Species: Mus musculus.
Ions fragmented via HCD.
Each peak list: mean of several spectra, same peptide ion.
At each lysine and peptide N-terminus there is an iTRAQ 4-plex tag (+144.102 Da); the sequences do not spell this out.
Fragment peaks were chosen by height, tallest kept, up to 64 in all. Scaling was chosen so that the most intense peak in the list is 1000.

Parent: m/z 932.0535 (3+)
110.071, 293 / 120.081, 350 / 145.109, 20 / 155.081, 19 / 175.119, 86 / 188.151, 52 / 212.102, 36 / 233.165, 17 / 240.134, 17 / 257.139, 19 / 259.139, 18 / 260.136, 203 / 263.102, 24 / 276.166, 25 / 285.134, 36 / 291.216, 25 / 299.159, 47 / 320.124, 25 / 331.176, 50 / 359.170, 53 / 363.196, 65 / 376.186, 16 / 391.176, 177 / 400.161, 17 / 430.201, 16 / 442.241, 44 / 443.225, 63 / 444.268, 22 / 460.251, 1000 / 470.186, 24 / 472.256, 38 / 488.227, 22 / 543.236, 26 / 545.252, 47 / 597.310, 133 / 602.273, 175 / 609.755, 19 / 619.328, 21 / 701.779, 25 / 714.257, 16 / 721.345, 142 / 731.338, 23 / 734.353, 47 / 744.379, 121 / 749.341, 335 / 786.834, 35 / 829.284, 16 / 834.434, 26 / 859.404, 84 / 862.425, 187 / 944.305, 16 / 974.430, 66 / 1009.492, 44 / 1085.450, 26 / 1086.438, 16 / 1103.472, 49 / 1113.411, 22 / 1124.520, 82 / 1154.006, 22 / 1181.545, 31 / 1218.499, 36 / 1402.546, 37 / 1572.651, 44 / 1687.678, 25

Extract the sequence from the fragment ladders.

Precursor at m/z 932.0535 and 3+, hence neutral mass 2793.139 Da.

y series read C-terminus first; origin at water plus a proton (19.018):
y1 175.119: +156.101 = R
y2 276.166: +101.047 = T
y3 363.196: +87.030 = S
y4 460.251: +97.055 = P
y5 597.310: +137.059 = H
y6 744.379: +147.069 = F
y7 859.404: +115.025 = D
y8 974.430: +115.026 = D
y9 1103.472: +129.042 = E
y10 1218.499: +115.027 = D
MH+ - last y ion: 1575.65 = a gap (residues unknown)

For the b series, read from the N-terminus and start from a proton (1.007):
b1 260.136: +259.129 = D with the terminal +144.10
b2 391.176: +131.040 = M
b3 488.227: +97.051 = P
b4 545.252: +57.025 = G
b5 602.273: +57.021 = G
b6 749.341: +147.068 = F
b7 862.425: +113.084 = L/I
b8 1009.492: +147.067 = F
b9 1124.520: +115.028 = D
b10 1181.545: +57.025 = G

b 1181.545 plus y 1218.499 differs from the neutral mass plus two protons by 395.11 = a gap (residues unknown)

What the steps support is DMPGGFLFDG[395.11 Da]DEDDFHPSTR; they leave the rest open. I and L are not distinguished.

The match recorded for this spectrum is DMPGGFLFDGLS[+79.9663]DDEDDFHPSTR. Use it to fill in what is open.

395.11: LS[+79.9663]D, 395.109 by calculation
Its calculated mass is 2793.139 Da, and the precursor gives 2793.139.

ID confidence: 99%
Fragment ions:
- y4, 460.251
- imm(F), 120.081
- b6, 749.341
- imm(H), 110.071
- b1, 260.136
- b7, 862.425
- b2, 391.176
- b5, 602.273
- a6, 721.345
- y5, 597.310
- y6, 744.379
- y1, 175.119
- y7, 859.404
- b9, 1124.520
- y8, 974.430
- y3, 363.196
- y4-NH3, 443.225
- internal-PGGF, 359.170
- y9, 1103.472
- y5 2+, 299.159
- b4, 545.252
- b8, 1009.492
- y4-H2O, 442.241
- y14-H3PO4, 1572.651
- internal-PGGFL, 472.256
- y12-H3PO4, 1402.546
- internal-FH, 285.134
- internal-PGG, 212.102
- y10, 1218.499
- y14-H3PO4 2+, 786.834
- b10, 1181.545
- a7, 834.434
- y9-H2O 2+, 543.236
- internal-FDG, 320.124
- y2, 276.166
- y12-H3PO4 2+, 701.779
- y15-H3PO4, 1687.678
- internal-FD, 263.102
- b3, 488.227
- internal-PGGFLF, 619.328
- tag ion, 145.109
- internal-FH-CO, 257.139
- internal-PG, 155.081
- y10 2+, 609.755
- y2-NH3, 259.139
- internal-DFH, 400.161
- y9-NH3, 1086.438
- internal-LFD, 376.186